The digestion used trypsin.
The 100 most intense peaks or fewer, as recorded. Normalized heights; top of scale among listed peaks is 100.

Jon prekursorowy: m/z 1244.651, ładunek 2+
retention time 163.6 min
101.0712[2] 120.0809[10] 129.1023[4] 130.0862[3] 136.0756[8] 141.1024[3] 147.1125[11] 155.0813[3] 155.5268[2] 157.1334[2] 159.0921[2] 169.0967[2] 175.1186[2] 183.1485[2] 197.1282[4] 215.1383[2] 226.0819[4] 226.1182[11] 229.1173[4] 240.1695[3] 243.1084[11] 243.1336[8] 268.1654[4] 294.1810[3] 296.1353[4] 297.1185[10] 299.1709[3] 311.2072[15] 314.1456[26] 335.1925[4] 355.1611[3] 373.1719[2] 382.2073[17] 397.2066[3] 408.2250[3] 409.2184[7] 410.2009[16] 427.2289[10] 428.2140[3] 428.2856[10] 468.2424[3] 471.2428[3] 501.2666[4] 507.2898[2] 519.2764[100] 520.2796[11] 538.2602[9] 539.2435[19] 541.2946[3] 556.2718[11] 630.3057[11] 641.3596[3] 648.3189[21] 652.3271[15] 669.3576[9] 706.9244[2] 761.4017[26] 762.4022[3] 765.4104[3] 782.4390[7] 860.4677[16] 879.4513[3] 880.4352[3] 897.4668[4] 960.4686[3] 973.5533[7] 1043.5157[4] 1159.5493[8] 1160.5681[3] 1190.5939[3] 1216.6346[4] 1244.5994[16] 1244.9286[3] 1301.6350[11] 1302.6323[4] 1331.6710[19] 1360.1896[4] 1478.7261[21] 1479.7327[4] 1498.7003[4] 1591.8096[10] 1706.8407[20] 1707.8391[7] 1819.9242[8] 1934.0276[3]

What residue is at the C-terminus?
That is lysine (K).

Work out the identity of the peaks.
147.1125 -> y1+, 335.1925 -> y3+, 519.2764 -> y5+, 648.3189 -> y6+, 761.4017 -> y7+, 860.4677 -> y8+, 973.5533 -> y9+, 1216.6346 -> y11+, 1331.6710 -> y12+, 1478.7261 -> y13+, 1591.8096 -> y14+, 1706.8407 -> y15+, 1819.9242 -> y16+, 243.1084 -> b2+, 314.1456 -> b3+, 427.2289 -> b4+, 556.2718 -> b5+, 669.3576 -> b6+, 782.4390 -> b7+, 897.4668 -> b8+, 129.1023 -> y1-H2O+, 130.0862 -> y1-NH3+, 501.2666 -> y5-H2O+, 630.3057 -> y6-H2O+, 226.0819 -> b2-NH3+, 296.1353 -> b3-H2O+, 297.1185 -> b3-NH3+, 409.2184 -> b4-H2O+, 410.2009 -> b4-NH3+, 538.2602 -> b5-H2O+, 539.2435 -> b5-NH3+, 652.3271 -> b6-NH3+, 765.4104 -> b7-NH3+, 879.4513 -> b8-H2O+, 880.4352 -> b8-NH3+, 1498.7003 -> b13-NH3+, 101.0712 -> a1+, 641.3596 -> a6+, 215.1383 -> IE-CO internal, 229.1173 -> LD internal, 243.1336 -> IE internal, 299.1709 -> NAI internal, 373.1719 -> PSST internal, 428.2140 -> NAIE internal, 471.2428 -> ELLD internal, 120.0809 -> immonium F, 520.2796 -> y5+ isotope, 762.4022 -> y7+ isotope, 1479.7327 -> y13+ isotope, 1707.8391 -> y15+ isotope

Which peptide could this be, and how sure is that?
QNAIELLDLFDNEIVLEPSSTK (firm)

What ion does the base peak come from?
The peak at m/z 519.2764 is y5+: the last 5 residues (PSSTK), charge 1+.